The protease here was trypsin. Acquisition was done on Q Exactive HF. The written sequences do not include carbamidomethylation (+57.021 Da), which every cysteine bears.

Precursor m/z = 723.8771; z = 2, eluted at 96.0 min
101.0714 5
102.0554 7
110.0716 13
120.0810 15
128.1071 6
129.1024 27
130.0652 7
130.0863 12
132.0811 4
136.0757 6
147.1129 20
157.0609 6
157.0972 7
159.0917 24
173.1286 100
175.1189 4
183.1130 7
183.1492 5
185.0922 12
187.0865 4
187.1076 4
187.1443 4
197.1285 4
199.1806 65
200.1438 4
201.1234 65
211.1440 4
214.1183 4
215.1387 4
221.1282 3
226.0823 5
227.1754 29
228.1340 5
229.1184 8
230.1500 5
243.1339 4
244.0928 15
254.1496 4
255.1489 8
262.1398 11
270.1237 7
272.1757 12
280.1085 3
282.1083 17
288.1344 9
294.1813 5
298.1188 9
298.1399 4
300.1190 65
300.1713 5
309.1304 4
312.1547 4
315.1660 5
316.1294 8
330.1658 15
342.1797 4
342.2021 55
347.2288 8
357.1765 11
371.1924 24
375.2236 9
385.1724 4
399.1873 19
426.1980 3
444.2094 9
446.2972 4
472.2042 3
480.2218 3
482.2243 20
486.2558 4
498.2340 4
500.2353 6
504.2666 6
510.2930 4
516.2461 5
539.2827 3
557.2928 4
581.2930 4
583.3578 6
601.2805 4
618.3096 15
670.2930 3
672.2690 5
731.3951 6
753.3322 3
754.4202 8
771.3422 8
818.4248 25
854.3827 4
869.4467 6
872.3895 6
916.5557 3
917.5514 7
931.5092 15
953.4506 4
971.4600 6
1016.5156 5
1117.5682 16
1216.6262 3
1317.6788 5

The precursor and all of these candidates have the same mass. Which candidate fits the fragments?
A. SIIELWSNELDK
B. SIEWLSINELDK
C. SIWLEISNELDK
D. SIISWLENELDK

Select B (SIEWLSINELDK).

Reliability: high, 99%
Fragment ions: 102.0554 (E immonium) | 129.1024 (y1-H2O) | 130.0863 (y1-NH3) | 147.1129 (y1) | 159.0917 (W immonium) | 173.1286 (a2) | 183.1130 (b2-H2O) | 201.1234 (b2) | 262.1398 (y2) | 312.1547 (b3-H2O) | 315.1660 (internal SIN) | 330.1658 (b3) | 357.1765 (internal INE) | 375.2236 (y3) | 444.2094 (internal SINE) | 472.2042 (internal NELD) | 486.2558 (y4-H2O) | 498.2340 (b4-H2O) | 504.2666 (y4) | 516.2461 (b4) | 601.2805 (y5-NH3) | 618.3096 (y5) | 731.3951 (y6) | 818.4248 (y7) | 931.5092 (y8)
Another precursor seems to contribute: IIDIPSDVTVTFDGNHVTVK [z=3] - 227.1754 (b2) | 342.2021 (b3) | 347.2288 (y3) | 446.2972 (y4) | 583.3578 (y5) | 754.4202 (y7) | 869.4467 (y8) | 1016.5156 (y9) | 1117.5682 (y10) | 1216.6262 (y11) | 1317.6788 (y12)